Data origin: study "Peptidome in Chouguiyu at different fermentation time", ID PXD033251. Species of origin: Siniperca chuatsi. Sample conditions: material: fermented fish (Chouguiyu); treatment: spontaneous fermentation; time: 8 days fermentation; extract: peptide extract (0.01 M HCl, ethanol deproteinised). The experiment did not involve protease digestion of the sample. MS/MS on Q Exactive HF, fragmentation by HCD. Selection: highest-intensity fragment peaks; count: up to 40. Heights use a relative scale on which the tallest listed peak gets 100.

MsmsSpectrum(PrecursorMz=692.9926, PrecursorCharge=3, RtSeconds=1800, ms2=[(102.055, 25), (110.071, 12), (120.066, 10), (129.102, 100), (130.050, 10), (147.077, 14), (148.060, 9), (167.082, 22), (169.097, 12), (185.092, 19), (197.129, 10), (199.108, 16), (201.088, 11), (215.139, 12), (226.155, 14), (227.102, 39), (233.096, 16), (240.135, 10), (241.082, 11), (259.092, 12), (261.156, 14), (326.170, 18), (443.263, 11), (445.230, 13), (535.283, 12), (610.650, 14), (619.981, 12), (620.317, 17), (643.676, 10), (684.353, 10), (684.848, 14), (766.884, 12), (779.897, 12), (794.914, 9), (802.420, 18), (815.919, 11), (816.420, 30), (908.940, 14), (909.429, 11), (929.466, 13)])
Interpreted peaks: y(2) = 261.156, y(14)++ = 779.897, y(16)++ = 908.940, y(1)-H2O = 129.102, a(1) = 102.055, a(2) = 233.096
Top hit: EMEEAQERADIAESQVNK
Assignment confidence: about even, 60%